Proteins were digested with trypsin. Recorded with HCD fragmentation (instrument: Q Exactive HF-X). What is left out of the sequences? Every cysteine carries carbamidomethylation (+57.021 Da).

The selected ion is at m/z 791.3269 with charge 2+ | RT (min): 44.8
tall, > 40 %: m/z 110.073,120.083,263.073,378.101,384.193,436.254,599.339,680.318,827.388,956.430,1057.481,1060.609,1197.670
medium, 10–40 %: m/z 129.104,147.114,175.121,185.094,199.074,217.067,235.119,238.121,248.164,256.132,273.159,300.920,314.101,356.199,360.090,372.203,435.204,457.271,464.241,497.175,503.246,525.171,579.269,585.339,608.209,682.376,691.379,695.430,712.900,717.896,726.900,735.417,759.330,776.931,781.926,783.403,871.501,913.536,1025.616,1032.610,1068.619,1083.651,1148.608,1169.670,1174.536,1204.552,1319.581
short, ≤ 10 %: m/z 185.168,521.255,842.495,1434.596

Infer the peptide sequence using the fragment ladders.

The neutral mass is 1580.639 Da for the 2+ precursor at m/z 791.3269.

With water plus a proton (19.018) as the starting point, the y ladder from the C-terminus reads:
y1 147.114: +128.096 = K
y2 248.164: +101.050 = T
y4 464.241: +216.077 = a gap consistent with D + T, or E + S
y5 579.269: +115.028 = D
y6 680.318: +101.049 = T
y7 827.388: +147.070 = F
y8 956.430: +129.042 = E
y9 1057.481: +101.051 = T
y10 1204.552: +147.071 = F
y11 1319.581: +115.029 = D
y12 1434.596: +115.015 = D
Beyond the last y ion, up to the whole peptide (MH+): 147.05 = M(+15.99)

b ladder (N-terminus first), start = proton (1.007):
b2 263.073: +262.066 = a gap consistent with D + M(+15.99), or M + M
b3 378.101: +115.028 = D
b4 525.171: +147.070 = F

What the steps support is M[Oxidation]DDFTEFTD<gap 216.077>TK; they leave the rest open.

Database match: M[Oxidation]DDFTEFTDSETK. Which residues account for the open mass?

The gap of 216.077 is SE, calculated 216.075.
The peptide's calculated mass is 1580.619 Da.

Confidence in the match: 0.99
Peak assignments: {"120.08": "immonium F", "129.10": "y1-H2O", "147.11": "y1", "199.07": "b2-CH4SO", "248.16": "y2", "263.07": "b2", "314.10": "b3-CH4SO", "360.09": "b3-H2O", "378.10": "b3", "464.24": "y4", "497.18": "a4", "525.17": "b4", "579.27": "y5", "608.21": "b5-H2O", "680.32": "y6", "759.33": "parent-CH4SO 2+", "827.39": "y7", "956.43": "y8", "1057.48": "y9", "1204.55": "y10", "1319.58": "y11", "1434.60": "y12"}